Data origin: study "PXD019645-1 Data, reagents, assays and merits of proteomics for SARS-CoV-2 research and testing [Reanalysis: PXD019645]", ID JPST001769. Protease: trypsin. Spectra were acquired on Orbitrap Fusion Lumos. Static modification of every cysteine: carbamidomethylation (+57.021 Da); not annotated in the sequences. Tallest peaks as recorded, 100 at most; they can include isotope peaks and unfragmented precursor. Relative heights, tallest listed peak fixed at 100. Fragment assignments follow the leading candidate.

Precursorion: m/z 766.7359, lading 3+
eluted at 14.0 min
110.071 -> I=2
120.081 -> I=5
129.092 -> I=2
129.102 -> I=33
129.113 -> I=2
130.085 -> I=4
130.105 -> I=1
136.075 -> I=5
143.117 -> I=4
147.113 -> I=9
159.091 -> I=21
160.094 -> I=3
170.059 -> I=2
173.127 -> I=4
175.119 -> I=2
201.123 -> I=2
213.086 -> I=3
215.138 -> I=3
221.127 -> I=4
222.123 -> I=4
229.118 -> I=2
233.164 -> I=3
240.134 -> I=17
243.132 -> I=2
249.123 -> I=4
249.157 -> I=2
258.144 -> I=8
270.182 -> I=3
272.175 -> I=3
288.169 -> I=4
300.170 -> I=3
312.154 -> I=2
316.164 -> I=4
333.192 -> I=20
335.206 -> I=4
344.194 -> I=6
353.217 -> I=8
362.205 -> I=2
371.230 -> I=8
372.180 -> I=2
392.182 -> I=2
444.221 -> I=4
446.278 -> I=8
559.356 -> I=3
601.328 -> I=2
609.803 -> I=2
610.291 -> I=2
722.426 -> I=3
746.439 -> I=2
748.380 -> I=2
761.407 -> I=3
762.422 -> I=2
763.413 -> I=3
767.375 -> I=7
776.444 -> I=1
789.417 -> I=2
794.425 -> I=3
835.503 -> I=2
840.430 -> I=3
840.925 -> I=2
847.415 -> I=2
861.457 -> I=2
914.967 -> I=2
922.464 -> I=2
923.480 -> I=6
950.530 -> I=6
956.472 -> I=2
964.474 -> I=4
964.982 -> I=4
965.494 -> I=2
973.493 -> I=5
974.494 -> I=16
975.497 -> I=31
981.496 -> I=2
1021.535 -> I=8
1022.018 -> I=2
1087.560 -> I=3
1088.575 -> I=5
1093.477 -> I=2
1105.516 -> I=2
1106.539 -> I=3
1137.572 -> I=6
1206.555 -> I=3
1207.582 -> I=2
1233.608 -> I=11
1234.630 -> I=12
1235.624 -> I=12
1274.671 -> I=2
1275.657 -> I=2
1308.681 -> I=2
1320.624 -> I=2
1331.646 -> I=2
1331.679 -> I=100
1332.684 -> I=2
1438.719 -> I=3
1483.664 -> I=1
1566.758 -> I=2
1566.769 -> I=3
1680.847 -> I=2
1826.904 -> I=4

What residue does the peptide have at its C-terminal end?
K, that is, lysine.

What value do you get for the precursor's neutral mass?
Subtract 1.00728 from the m/z and multiply the result by 3: 2297.186 Da.

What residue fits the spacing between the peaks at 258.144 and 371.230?
A residue mass of 113.084, that of leucine or isoleucine (L/I), matches the observed gap of 113.086.

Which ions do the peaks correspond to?
y1 +K = 147.113, y2 +W = 333.192, y3 +L = 446.278, y4 +I = 559.356, y5 +Y = 722.426, y6 +L = 835.503, y7 +D = 950.530, y10 +DDK = 1308.681, y12 +EE = 1566.769, y13++ +L = 840.430, y14 +F = 1826.904, y15++ +T = 964.474, b2 +EK = 258.144, b3 +L = 371.230, b7 = 861.457, y1-H2O = 129.102, y1-NH3 = 130.085, y2-NH3 = 316.164, b2-H2O = 240.134, b3-H2O = 353.217, b5-H2O = 601.328, b8-NH3 = 973.493, b11-NH3 = 1331.646, b16-H2O++ = 974.494, LTF-H2O internal = 344.194, LTF internal = 362.205, DLY internal = 392.182, Imm-F = 120.081, Imm-Y = 136.075, Imm-W = 159.091, y1-H2O M+1 = 130.105, Imm-W M+1 = 160.094, y13++ M+1 = 840.925, y15++ M+1 = 964.982

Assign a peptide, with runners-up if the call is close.
EKLTFLEEDDKDLYILWK (firm)

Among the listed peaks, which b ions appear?
b2, b3 and b7.

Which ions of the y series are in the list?
y1, y2, y3, y4, y5, y6, y7, y10, y12, y13, y14 and y15.